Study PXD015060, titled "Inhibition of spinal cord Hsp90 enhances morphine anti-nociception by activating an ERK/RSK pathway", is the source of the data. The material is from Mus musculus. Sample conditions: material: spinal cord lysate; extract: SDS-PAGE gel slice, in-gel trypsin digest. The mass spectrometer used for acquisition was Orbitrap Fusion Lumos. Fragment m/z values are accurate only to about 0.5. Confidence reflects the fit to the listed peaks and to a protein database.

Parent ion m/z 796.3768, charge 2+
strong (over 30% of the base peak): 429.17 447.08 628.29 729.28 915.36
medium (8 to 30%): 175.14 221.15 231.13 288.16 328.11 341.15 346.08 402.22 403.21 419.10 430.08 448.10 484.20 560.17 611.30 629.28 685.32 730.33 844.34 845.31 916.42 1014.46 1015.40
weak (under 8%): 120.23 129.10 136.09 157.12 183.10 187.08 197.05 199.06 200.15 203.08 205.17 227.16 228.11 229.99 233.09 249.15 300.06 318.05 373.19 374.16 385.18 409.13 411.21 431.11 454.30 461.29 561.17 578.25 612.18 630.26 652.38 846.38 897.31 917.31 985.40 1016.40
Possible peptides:
- (-nh3)-QSFTMVADTPENLR [99%]
Molecular formula: C68H106N18O24S | Intensity explained: 69% | Backbone bonds with an ion: 11 of 13 | Observed mass: 1590.739 Da | Order taken from the database: Q1-S2, P10-E11
Annotated peaks: 429.17 (b4-H2O); 447.08 (b4); 729.28 (y6); 915.36 (y8); 628.29 (y5); 448.10 (b4 13C); 916.42 (y8 13C); 1014.46 (y9); 730.33 (y6 13C); 175.14 (y1); 560.17 (b5-H2O); 629.28 (y5 13C); 844.34 (y7); 402.22 (y3); 1015.40 (y9 13C); 419.10 (a4); 328.11 (b3-H2O); 346.08 (b3); 611.30 (y5-NH3); 288.16 (y2); 897.31 (y8-H2O); 318.05 (a3); 578.25 (b5); 157.12 (y1-H2O); 385.18 (y3-NH3); 199.06 (b2); 612.18 (y5-NH3 13C)